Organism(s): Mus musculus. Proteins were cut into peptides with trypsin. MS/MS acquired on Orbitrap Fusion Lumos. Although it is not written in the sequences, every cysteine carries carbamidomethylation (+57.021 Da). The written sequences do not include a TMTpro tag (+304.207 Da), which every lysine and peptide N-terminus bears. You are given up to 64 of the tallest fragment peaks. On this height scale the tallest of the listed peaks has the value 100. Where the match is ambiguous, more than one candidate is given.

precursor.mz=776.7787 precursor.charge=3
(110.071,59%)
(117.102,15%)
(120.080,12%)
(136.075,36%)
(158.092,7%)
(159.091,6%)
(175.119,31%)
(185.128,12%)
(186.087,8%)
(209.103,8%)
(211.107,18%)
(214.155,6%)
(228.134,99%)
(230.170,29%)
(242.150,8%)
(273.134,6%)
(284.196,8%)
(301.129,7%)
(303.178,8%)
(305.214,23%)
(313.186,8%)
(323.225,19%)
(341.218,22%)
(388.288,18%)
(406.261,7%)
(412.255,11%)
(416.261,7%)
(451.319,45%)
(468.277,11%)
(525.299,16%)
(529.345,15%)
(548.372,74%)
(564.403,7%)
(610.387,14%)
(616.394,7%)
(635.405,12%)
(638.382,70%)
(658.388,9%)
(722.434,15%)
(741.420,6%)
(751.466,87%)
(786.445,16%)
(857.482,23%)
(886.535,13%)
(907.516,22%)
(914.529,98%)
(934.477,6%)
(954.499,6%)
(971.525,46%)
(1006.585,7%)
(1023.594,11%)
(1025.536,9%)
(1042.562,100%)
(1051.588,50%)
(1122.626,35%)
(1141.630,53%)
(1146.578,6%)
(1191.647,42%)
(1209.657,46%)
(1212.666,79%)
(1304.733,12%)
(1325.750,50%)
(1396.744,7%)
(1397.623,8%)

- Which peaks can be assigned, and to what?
  451.319 is y_1 +K, 548.372 is y_2 +P, 635.405 is y_3 +S, 722.434 is y_4 +S, 907.516 is y_6 +GQ, 1006.585 is y_7 +V, 468.277 is b_1 +Y, 525.299 is b_2 +G, 638.382 is b_3 +L, 751.466 is b_4 +I, 914.529 is b_5 +Y, 1051.588 is b_6 +H, 1122.626 is b_7 +A, 1209.657 is b_8 +S, 1191.647 is b_8-H2O, 1304.733 is b_9-H2O, 610.387 is a_3, 886.535 is a_5, 1023.594 is a_6, 158.092 is int GQ-CO, 186.087 is int GQ, 209.103 is int HA, 273.134 is int YH-CO, 284.196 is int GLI, 301.129 is int YH, 110.071 is imm(H), 136.075 is imm(Y), 305.214 is cleaved tag

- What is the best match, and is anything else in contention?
  YGLIYHASLVGQSSPK
Est. probability: 0.99

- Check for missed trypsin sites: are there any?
  No site was missed.

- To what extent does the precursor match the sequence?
  The error is +0.3 ppm relative to the theoretical m/z of 776.7784.

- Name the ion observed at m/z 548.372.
  mz=548.372; ion=y_2; description=the last 2 residues (PK), charge 1+